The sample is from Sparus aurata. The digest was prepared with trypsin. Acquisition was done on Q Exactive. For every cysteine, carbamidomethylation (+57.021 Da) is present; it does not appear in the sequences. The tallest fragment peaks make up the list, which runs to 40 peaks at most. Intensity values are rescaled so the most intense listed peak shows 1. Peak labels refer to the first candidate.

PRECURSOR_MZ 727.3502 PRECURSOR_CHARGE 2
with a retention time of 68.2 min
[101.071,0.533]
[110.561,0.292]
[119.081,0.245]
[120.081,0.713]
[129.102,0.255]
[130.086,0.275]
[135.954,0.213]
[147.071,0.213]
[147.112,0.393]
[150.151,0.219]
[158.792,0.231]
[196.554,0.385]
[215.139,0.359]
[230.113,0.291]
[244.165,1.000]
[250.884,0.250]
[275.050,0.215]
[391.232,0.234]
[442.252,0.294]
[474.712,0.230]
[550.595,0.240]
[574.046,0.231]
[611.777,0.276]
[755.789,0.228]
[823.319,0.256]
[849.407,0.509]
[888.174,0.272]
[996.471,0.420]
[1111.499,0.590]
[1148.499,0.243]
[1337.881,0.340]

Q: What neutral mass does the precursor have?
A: A neutral mass of 1452.686 Da follows from (m/z − 1.00728) × 2.

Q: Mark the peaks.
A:
101.07 → Q immonium
120.08 → F immonium
129.10 → y1-18
130.09 → y1-17
147.11 → y1
215.14 → b2
230.11 → int. TQ
244.17 → y2
391.23 → y3
849.41 → y7
996.47 → y8
1111.50 → y9

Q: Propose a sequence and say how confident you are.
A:
1. LTQDFTNDQFPK | almost certain, 99%

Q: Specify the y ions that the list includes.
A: y1, y2, y3, y7, y8 and y9.